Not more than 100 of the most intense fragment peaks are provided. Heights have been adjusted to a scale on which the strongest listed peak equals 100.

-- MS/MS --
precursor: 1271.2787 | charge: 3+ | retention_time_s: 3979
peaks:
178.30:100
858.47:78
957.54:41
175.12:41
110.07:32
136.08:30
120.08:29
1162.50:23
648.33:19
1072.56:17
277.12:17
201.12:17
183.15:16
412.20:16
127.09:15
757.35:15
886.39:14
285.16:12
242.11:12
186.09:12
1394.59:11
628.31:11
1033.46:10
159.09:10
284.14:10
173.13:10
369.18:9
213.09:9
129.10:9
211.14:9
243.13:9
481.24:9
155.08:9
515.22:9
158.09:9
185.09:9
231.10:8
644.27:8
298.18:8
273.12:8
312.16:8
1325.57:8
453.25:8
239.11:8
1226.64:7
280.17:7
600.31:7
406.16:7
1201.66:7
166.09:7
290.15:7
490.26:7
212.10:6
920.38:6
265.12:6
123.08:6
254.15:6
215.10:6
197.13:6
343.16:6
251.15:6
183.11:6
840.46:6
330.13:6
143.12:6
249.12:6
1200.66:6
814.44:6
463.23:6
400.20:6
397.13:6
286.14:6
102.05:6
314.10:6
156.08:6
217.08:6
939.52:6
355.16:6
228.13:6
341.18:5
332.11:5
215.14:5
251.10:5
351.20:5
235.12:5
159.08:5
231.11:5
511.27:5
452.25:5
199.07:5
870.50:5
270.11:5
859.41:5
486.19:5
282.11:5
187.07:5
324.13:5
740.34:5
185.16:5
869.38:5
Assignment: no peptide assigned
Neutral mass: 3810.814 Da

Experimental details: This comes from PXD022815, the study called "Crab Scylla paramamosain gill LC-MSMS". organism=Scylla paramamosain. Label-free proteomics of mud crab gills to study responses to low (5 ppt) and high (33 ppt) salinity compared with 25 ppt control, after 6 hours and 10 days of exposure. Three individuals per group were sampled. Protein digestion was performed with trypsin. Mass spectrometer: Orbitrap Fusion Lumos. Fragmentation method: HCD.